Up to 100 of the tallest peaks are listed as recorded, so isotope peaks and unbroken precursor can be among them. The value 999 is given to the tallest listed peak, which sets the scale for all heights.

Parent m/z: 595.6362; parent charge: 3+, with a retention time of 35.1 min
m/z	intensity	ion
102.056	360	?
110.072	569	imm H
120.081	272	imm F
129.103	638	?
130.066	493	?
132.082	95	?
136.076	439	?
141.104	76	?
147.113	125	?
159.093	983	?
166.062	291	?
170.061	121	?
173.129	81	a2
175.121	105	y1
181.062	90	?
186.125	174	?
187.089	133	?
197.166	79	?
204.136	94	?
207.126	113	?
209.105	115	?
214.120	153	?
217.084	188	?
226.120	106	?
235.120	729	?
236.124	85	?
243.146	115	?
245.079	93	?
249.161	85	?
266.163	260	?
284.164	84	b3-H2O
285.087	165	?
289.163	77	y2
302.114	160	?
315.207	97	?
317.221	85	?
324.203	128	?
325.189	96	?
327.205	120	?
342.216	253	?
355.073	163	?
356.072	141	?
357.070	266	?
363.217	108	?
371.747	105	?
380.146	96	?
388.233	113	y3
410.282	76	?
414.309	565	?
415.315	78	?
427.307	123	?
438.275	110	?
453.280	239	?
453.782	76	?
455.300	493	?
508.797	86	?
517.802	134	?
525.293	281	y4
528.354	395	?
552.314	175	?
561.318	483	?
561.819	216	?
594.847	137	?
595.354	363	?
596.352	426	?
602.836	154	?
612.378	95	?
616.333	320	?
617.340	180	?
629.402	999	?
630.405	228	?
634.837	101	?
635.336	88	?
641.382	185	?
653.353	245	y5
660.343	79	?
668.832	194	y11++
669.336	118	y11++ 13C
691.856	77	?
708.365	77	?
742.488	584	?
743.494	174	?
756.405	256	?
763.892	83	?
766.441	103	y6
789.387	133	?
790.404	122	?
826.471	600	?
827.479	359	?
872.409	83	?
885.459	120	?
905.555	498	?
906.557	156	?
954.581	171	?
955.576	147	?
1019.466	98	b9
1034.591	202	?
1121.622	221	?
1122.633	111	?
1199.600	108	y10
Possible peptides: {"LSTFHGNDFLQHVNR": "90%"}
Monoisotopic mass: 1783.8754 Da
Mass error: +6.4 ppm
Bonds covered: 8 of 14
Protein: Ribosome assembly protein RSM22, mitochondrial (RSM22, P36056)
Protein positions: 613-627
Precursor neutral mass: 1783.887 Da

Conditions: Sampled organism(s): Saccharomyces cerevisiae. Conditions of this sample: material: mitochondria; genotype: fmp40 deletion; method: Orbitrap Exploris 480, DDA positive mode. Digestion: trypsin. Tandem mass spectra were obtained by HCD.